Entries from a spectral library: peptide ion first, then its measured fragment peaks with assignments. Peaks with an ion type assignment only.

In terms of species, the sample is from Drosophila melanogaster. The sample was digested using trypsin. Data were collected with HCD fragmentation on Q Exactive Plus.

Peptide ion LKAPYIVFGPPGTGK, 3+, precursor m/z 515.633
m/z 120.0811: 100 "immonium F",
m/z 556.3096: 78 "y(6)",
m/z 613.3304: 75 "y(7)",
m/z 760.3986: 72 "y(8)",
m/z 686.4240: 41 "b(6)",
m/z 129.1025: 32 "y(1)-18",
m/z 278.6584: 31 "y(6)^2+",
m/z 573.3392: 29 "b(5)",
m/z 459.2564: 28 "y(5)",
m/z 785.4925: 19 "b(7)",
m/z 136.0757: 17 "immonium Y",
m/z 859.4678: 15 "y(9)",
m/z 173.0923: 11 "y(4)-17^2+",
m/z 445.2443: 10 "int. APYI",
m/z 374.2080: 10 "int. PYI",
m/z 155.0815: 10 "int. GP",
m/z 147.1128: 10 "y(1)",
m/z 219.1497: 9 "int. VF-28",
m/z 261.1239: 9 "int. PY",
m/z 538.2993: 9 "y(6)-18",
m/z 127.0867: 8 "int. GP-28",
m/z 130.0863: 8 "y(1)-17",
m/z 177.1024: 7 "int. FG-28",
m/z 332.1601: 7 "int. APY",
m/z 205.0974: 7 "int. FG",
m/z 441.2463: 7 "y(5)-18",
m/z 473.2755: 6 "int. PYIV",
m/z 213.1603: 6 "int. IV",
m/z 595.3179: 5 "y(7)-18",
m/z 233.1286: 5 "int. PY-28",
m/z 187.1081: 5 "y(2)-17",
m/z 380.7043: 4 "y(8)^2+",
m/z 242.1864: 4 "b(2)",
m/z 417.2497: 4 "int. IVFG",
m/z 393.2500: 4 "b(7)^2+",
m/z 247.1449: 4 "int. VF",
m/z 307.1695: 4 "y(7)^2+",
m/z 668.4116: 4 "b(6)-18",
m/z 677.3677: 3 "int. PYIVFG",
m/z 185.1649: 3 "int. IV-28",
m/z 169.0975: 3 "int. AP"
Est. probability: 0.99

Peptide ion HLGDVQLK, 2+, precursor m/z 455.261
m/z 110.0717: 100 "immonium H",
m/z 86.0971: 68 "immonium L/I",
m/z 251.1504: 49 "b(2)",
m/z 223.1555: 42 "a(2)",
m/z 659.3726: 41 "y(6)",
m/z 147.1130: 37 "y(1)",
m/z 72.0816: 37 "immonium V",
m/z 129.1025: 35 "y(1)-18",
m/z 84.0815: 26 "immonium K-17",
m/z 772.4570: 22 "y(7)",
m/z 650.3264: 19 "b(6)",
m/z 130.0865: 18 "y(1)-17",
m/z 260.1970: 17 "y(2)",
m/z 84.0451: 15 "immonium Q-17",
m/z 487.3244: 12 "y(4)",
m/z 522.2679: 11 "b(5)",
m/z 101.0714: 11 "immonium Q",
m/z 423.1992: 10 "b(4)",
m/z 763.4090: 8 "b(7)",
m/z 244.1654: 5 "y(4)^2+",
m/z 446.2554: 4 "prec-18^2+",
m/z 228.1342: 4 "int. VQ",
m/z 325.6670: 4 "b(6)^2+",
m/z 388.2560: 4 "y(3)",
m/z 735.4135: 4 "a(7)",
m/z 88.0400: 4 "immonium D",
m/z 400.1840: 3 "int. GDVQ",
m/z 261.6372: 3 "b(5)^2+",
m/z 101.1078: 3 "immonium K",
m/z 371.2281: 3 "y(3)-17",
m/z 290.1617: 2 "b(3)-18",
m/z 370.2440: 2 "y(3)-18",
m/z 242.1869: 2 "y(2)-18",
m/z 308.1721: 2 "b(3)",
m/z 494.2745: 2 "a(5)",
m/z 242.1499: 2 "int. QL",
m/z 622.3323: 2 "a(6)"
Est. probability: 0.99

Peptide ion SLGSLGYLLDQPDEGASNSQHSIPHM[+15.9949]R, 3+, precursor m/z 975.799
m/z 889.8967: 100 "y(16)^2+",
m/z 556.2665: 87 "y(4)",
m/z 1234.5670: 80 "y(22)^2+",
m/z 1011.4400: 79 "y(18)^2+",
m/z 1067.9823: 77 "y(19)^2+",
m/z 1124.5253: 76 "y(20)^2+",
m/z 492.2692: 32 "y(4)-64",
m/z 953.9238: 30 "y(17)^2+",
m/z 327.1663: 29 "b(4)-18",
m/z 945.4100: 28 "y(17)-17^2+",
m/z 857.8974: 27 "y(16)-64^2+",
m/z 1363.6355: 26 "y(12)-17",
m/z 1202.5640: 25 "y(22)-64^2+",
m/z 201.1234: 24 "b(2)",
m/z 497.2709: 22 "b(6)-18",
m/z 660.3369: 22 "b(7)-18",
m/z 1206.0625: 22 "y(21)^2+",
m/z 345.1769: 20 "b(4)",
m/z 258.1450: 18 "b(3)",
m/z 440.2514: 17 "b(5)-18",
m/z 1035.9882: 16 "y(19)-64^2+",
m/z 1092.5326: 16 "y(20)-64^2+",
m/z 944.9302: 15 "y(17)-18^2+",
m/z 773.4226: 15 "b(8)-18",
m/z 1291.1200: 13 "y(23)^2+",
m/z 240.1350: 12 "b(3)-18",
m/z 756.3849: 12 "y(6)",
m/z 893.4429: 11 "y(7)",
m/z 430.2681: 11 "a(5)",
m/z 650.3522: 11 "a(7)",
m/z 1019.5468: 11 "b(10)",
m/z 1778.7917: 10 "y(16)",
m/z 1363.1503: 10 "y(25)^2+",
m/z 783.8621: 10 "y(14)^2+",
m/z 334.1774: 9 "int. LGY",
m/z 1002.9376: 9 "y(18)-17^2+",
m/z 791.4330: 8 "b(8)",
m/z 719.3400: 8 "y(13)^2+",
m/z 515.2857: 8 "b(6)",
m/z 1174.0554: 8 "y(21)-64^2+",
m/z 669.3521: 8 "y(5)",
m/z 881.3881: 8 "y(16)-17^2+",
m/z 1331.1425: 8 "y(25)-64^2+",
m/z 1225.5688: 8 "b(24)-17^2+",
m/z 678.3521: 8 "b(7)",
m/z 1309.6144: 7 "y(11)",
m/z 458.2627: 7 "b(5)",
m/z 1059.4862: 7 "y(19)-17^2+",
m/z 1090.5079: 6 "y(9)-18",
m/z 969.8024: 6 "prec-18^3+",
m/z 880.8976: 6 "y(16)-18^2+",
m/z 1437.6622: 6 "y(13)"
Est. probability: 0.99

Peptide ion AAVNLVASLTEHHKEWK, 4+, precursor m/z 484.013
m/z 683.3498: 100 "y(11)^2+",
m/z 647.8317: 45 "y(10)^2+",
m/z 469.2778: 38 "b(5)",
m/z 333.1922: 28 "y(2)",
m/z 547.7729: 24 "y(8)^2+",
m/z 214.1188: 21 "int. VN",
m/z 732.8842: 20 "y(12)^2+",
m/z 147.1130: 19 "y(1)",
m/z 441.2824: 18 "a(5)",
m/z 356.1927: 18 "b(4)",
m/z 674.3437: 17 "y(11)-18^2+",
m/z 452.2508: 16 "b(5)-17",
m/z 200.1397: 16 "int. NL-28",
m/z 604.3147: 16 "y(9)^2+",
m/z 327.2029: 15 "int. VNL",
m/z 228.1344: 13 "int. NL",
m/z 143.0816: 13 "b(2)",
m/z 173.1287: 13 "int. SL-28",
m/z 242.1504: 11 "b(3)",
m/z 846.4464: 11 "y(14)^2+",
m/z 727.3919: 10 "y(5)",
m/z 143.1181: 9 "int. AV-28",
m/z 1094.5435: 9 "y(8)",
m/z 638.8267: 9 "y(10)-18^2+",
m/z 864.4523: 9 "y(6)",
m/z 197.1286: 8 "int. LT-18",
m/z 285.1563: 8 "int. AVN",
m/z 215.1393: 7 "int. LT",
m/z 432.7289: 7 "y(6)^2+",
m/z 723.8789: 7 "y(12)-18^2+",
m/z 398.2392: 7 "int. AVNL",
m/z 159.0917: 7 "immonium W",
m/z 639.3198: 7 "y(10)-17^2+",
m/z 444.2242: 6 "y(3)-18",
m/z 789.9291: 6 "y(13)^2+ isotope",
m/z 183.1127: 6 "int. SL-18",
m/z 590.3315: 6 "y(4)",
m/z 789.4266: 6 "y(13)^2+",
m/z 171.1130: 6 "int. AV",
m/z 462.2344: 5 "y(3)",
m/z 201.1236: 5 "int. SL",
m/z 993.4900: 5 "y(7)",
m/z 187.1441: 4 "int. LT-28",
m/z 595.3113: 4 "b(12)-17^2+",
m/z 186.1244: 4 "int. VN-28",
m/z 275.1253: 4 "int. HH",
m/z 316.1666: 4 "y(2)-17",
m/z 568.3466: 4 "b(6)",
m/z 224.1396: 4 "b(3)-18"
Est. probability: 0.99